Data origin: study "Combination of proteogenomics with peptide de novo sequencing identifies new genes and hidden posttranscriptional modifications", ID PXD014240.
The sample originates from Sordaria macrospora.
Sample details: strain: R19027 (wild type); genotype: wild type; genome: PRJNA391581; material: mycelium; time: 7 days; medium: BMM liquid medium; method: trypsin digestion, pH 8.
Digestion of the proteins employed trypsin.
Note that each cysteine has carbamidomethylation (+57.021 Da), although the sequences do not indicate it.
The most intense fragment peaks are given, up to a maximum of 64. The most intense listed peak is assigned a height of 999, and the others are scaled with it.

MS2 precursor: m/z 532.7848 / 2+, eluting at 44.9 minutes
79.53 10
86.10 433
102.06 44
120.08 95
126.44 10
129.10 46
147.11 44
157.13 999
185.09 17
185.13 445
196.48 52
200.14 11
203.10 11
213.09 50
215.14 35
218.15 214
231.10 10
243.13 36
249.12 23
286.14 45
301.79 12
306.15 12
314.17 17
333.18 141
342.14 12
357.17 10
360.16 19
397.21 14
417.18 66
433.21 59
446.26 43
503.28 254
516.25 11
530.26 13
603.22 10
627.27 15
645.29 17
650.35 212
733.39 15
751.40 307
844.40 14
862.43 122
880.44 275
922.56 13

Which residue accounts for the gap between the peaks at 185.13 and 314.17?
The two peaks differ by 129.04; this matches glutamate (E), residue mass 129.04.

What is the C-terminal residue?
K = lysine.

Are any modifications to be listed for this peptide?
No modification to report.

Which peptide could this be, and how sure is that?
ALETFGLDAK
Probability correct: 99%

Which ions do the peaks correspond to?
| m/z | ion |
|---|---|
| 86.10 | immonium L/I |
| 102.06 | immonium E |
| 120.08 | immonium F |
| 129.10 | y1-H2O |
| 147.11 | y1 |
| 157.13 | a2 |
| 185.13 | b2 |
| 200.14 | y2-H2O |
| 203.10 | internal ET-CO |
| 213.09 | internal ET-H2O |
| 215.14 | internal LE-CO |
| 218.15 | y2 |
| 231.10 | internal ET |
| 243.13 | internal LE |
| 249.12 | internal TF |
| 286.14 | internal GLD |
| 306.15 | internal TFG |
| 314.17 | b3 |
| 333.18 | y3 |
| 357.17 | internal GLDA |
| 397.21 | b4-H2O |
| 433.21 | internal FGLD |
| 446.26 | y4 |
| 503.28 | y5 |
| 650.35 | y6 |
| 733.39 | y7-H2O |
| 751.40 | y7 |
| 862.43 | y8-H2O |
| 880.44 | y8 |

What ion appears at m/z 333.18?
m/z 333.18 is y3: the last 3 residues (DAK), charge 1+.